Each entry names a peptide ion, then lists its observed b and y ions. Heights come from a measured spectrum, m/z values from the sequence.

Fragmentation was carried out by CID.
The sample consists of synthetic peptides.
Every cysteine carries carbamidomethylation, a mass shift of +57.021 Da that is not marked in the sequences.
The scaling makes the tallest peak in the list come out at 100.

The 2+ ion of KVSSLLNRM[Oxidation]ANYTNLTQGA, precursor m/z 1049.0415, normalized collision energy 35
315.203 1 b3
376.183 7 y4
402.235 1 b4
489.267 5 y5
515.319 4 b5
523.295 2 b9 2+
603.310 6 y6
615.835 3 b11 2+
628.403 6 b6
678.322 3 y12 2+
697.366 4 b12 2+
704.357 10 y7
735.344 2 y13 2+
742.446 6 b7
747.890 4 b13 2+
804.912 13 b14 2+
848.428 6 y15 2+
861.454 54 b15 2+
867.421 8 y8
898.547 16 b8
911.978 43 b16 2+
935.460 18 y17 2+
976.007 100 b17 2+
981.464 20 y9
1004.518 40 b18 2+
1045.582 1 b9
1052.501 5 y10
1116.619 22 b10
1199.536 2 y11
1230.662 21 b11
1355.637 6 y12
1393.726 33 b12
1469.680 11 y13
1494.773 19 b13
1582.764 6 y14
1608.816 12 b14
1695.848 2 y15
1721.900 12 b15
1782.880 2 y16
1822.948 4 b16
1869.912 3 y17
1968.981 1 y18

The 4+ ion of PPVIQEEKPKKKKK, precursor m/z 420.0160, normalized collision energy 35
147.113 6 y1
195.113 1 b2
202.155 1 y3 2+
220.502 1 y5 3+
266.202 13 y4 2+
294.181 13 b3
295.552 4 y7 3+
330.250 13 y5 2+
338.566 12 y8 3+
378.776 6 y6 2+
407.265 79 b4
424.266 12 y10 3+
442.824 5 y7 2+
461.256 22 b8 2+
468.285 11 b12 3+
494.984 25 y12 3+
507.345 24 y8 2+
510.984 100 b13 3+
527.335 93 y13 3+
531.398 9 y4
535.324 8 b5
571.866 17 y9 2+
573.830 24 b10 2+
635.896 12 y10 2+
659.493 1 y5
664.366 11 b6
692.438 16 y11 2+
741.972 10 y12 2+
756.545 2 y6
793.409 2 b7
921.504 2 b8

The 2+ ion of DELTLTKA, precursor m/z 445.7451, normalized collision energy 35
218.150 9 y2
245.077 47 b2
267.168 1 y5 2+
319.198 11 y3
323.710 2 y6 2+
358.161 21 b3
388.232 1 y7 2+
401.221 100 b7 2+
432.282 20 y4
459.209 14 b4
533.329 50 y5
572.293 7 b5
646.413 59 y6
673.340 29 b6
775.456 1 y7
801.435 18 b7

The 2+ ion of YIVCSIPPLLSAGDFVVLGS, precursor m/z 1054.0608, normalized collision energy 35
375.224 3 y4
376.223 3 b3
474.292 2 y5
536.254 1 b4
621.361 2 y6
623.286 3 b5
736.370 32 b6
736.388 32 y7
793.409 7 y8
833.423 1 b7
864.446 5 y9
930.475 3 b8
951.478 25 y10
1043.559 3 b9
1064.562 3 y11
1156.643 12 b10
1177.646 2 y12
1243.676 4 b11
1274.699 5 y13
1314.713 6 b12
1371.734 100 b13
1371.752 100 y14
1484.836 3 y15
1486.761 5 b14
1571.868 1 y16
1633.829 4 b15
1731.899 1 y17
1732.898 15 b16
1831.966 5 b17
1945.050 1 b18

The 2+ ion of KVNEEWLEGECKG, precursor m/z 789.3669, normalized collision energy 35
228.171 1 b2
340.139 1 y6 2+
342.214 3 b3
364.165 46 y3
450.235 1 b7 2+
471.256 10 b4
493.208 5 y4
543.267 2 b9 2+
550.229 88 y5
554.242 2 y9 2+
600.299 21 b5
607.788 1 b10 2+
618.764 1 y10 2+
675.785 1 y11 2+
679.272 57 y6
687.803 3 b11 2+
725.319 9 y12 2+
751.851 8 b12 2+
786.378 1 b6
792.356 14 y7
899.462 62 b7
978.435 79 y8
1028.505 100 b8
1085.526 13 b9
1107.478 46 y9
1214.569 82 b10
1236.520 18 y10
1350.563 68 y11
1374.599 46 b11
1449.631 40 y12
1502.694 1 b12

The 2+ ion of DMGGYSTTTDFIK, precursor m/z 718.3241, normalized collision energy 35
247.075 4 b2
260.197 3 y2
304.096 3 b3
361.118 9 b4
362.697 1 y6 2+
407.265 7 y3
413.221 1 y7 2+
456.737 1 y8 2+
522.292 10 y4
524.181 38 b5
538.269 5 y9 2+
595.290 17 y11 2+
611.213 12 b6
623.340 10 y5
712.261 1 b7
724.388 8 y6
813.308 3 b8
825.435 30 y7
912.467 100 y8
914.356 4 b9
1029.383 6 b10
1075.531 19 y9
1132.552 12 y10
1176.451 5 b11
1189.573 41 y11
1289.535 13 b12